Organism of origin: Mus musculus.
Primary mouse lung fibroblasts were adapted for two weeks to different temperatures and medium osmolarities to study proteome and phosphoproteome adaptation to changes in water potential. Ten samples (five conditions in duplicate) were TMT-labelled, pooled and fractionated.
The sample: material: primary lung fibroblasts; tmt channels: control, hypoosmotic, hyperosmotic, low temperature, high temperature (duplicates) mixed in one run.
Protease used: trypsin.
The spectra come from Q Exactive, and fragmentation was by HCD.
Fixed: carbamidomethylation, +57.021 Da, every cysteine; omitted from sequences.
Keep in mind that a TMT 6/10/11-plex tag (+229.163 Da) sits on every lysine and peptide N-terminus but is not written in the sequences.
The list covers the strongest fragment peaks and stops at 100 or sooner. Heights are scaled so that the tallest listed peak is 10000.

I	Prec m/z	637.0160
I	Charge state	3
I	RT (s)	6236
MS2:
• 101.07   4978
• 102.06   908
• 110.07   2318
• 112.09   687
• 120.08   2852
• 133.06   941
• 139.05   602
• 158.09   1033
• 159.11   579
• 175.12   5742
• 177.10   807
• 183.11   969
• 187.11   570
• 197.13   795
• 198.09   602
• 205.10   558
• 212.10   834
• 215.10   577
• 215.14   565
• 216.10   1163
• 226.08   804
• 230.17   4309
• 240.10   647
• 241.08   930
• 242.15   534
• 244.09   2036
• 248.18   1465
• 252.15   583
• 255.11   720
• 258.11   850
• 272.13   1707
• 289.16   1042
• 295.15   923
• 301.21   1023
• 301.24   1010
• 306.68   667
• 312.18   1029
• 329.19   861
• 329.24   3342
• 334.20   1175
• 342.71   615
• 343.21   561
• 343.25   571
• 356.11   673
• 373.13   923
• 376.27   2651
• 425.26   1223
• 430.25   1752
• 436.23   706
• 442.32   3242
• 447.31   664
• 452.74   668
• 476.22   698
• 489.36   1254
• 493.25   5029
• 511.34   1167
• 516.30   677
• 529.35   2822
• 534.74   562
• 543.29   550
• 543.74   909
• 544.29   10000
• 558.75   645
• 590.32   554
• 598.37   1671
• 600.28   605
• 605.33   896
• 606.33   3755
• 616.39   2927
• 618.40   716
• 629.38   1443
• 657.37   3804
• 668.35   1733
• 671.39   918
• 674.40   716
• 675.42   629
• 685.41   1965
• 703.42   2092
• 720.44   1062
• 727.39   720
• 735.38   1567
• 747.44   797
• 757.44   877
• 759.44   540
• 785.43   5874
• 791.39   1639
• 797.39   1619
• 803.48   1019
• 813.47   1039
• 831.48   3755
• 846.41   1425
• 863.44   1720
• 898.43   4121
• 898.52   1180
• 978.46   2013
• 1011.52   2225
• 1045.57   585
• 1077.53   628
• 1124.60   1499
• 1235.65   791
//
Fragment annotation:
* 175.12 = y1
* 312.18 = y2
* 425.26 = y3
* 668.35 = y5
* 797.39 = y6
* 898.43 = y7
* 1011.52 = y8
* 1124.60 = y9
* 301.21 = b1
* 430.25 = b2
* 544.29 = b3
* 657.37 = b4
* 785.43 = b5
* 898.52 = b6
* 158.09 = y1-NH3
* 295.15 = y2-NH3
* 1235.65 = y10-NH3
* 516.30 = a3
* 629.38 = a4
* 757.44 = a5
* 373.13 = int ENE
* 101.07 = Imm-Q
* 102.06 = Imm-E
* 110.07 = Imm-H
* 112.09 = Imm-R-NH3
* 230.17 = cleaved tag
Best hit: AENLQLLTENELHR
Estimated probability: 0.99
Mods: only the fixed ones; Intensity explained: 41%; Bonds covered: 12 of 13; Protein: Protein HEXIM1 (Hexim1, Q8R409); Protein positions: 331-344; Precursor neutral mass: 1908.026 Da